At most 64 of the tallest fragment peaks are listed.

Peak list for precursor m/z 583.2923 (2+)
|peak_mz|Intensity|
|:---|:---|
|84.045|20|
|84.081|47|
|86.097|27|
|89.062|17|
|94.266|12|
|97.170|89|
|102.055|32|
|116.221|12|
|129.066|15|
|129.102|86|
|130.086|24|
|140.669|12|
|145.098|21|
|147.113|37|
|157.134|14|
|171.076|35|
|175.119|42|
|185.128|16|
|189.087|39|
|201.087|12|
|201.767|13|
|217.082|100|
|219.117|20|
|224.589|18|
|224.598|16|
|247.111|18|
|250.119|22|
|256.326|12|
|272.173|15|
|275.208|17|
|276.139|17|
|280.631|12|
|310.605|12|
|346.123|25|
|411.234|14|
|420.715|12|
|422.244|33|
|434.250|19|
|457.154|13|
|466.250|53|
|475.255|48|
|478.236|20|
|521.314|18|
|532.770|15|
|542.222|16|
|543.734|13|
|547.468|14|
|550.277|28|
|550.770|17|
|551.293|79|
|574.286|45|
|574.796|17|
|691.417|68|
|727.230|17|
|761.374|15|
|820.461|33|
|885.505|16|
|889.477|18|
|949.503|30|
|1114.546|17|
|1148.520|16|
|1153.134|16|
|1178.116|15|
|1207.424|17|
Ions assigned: 147.11 [y1 +K] | 275.21 [y2 +K] | 422.24 [y3 +M(ox)] | 521.31 [y4 +V] | 691.42 [y6 +GL] | 820.46 [y7 +E] | 949.50 [y8 +E] | 475.26 [y8^2+] | 532.77 [y9^2+ +D] | 217.08 [b2 +TD] | 346.12 [b3 +E] | 129.10 [y1-H2O] | 130.09 [y1-NH3] | 885.51 [y8-CH4SO] | 466.25 [y8-H2O^2+] | 457.15 [b4-H2O] | 189.09 [a2] | 551.29 [parent-CH4SO^2+] | 574.29 [parent-H2O^2+] | 84.05 [E-H2O immonium] | 84.08 [K-NH3 immonium] | 86.10 [L/I immonium] | 102.06 [E immonium]
Top hit: TDEEGLVM(ox)KK
How sure: confident, 99%
Modifications: oxidation on M8 | Elemental formula: C48H84N12O19S | Monoisotopic mass: 1164.5696 Da | Backbone bonds with an ion: 8 of 9 | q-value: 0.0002 | From protein: Pre-mRNA-splicing factor syf1 homolog (fand, A1Z9G2) | Species: Drosophila melanogaster | Neutral mass: 1164.570 Da | Residues whose order the peaks leave open: G5-L6

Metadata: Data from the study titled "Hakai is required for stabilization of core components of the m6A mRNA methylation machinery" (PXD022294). Taxonomy: Drosophila melanogaster. The sample: strain: S2R+; material: cells; genotype: control knockdown (lacZ dsRNA). Protein digestion was performed with trypsin. Fragmentation by HCD; spectra measured on Q Exactive Plus.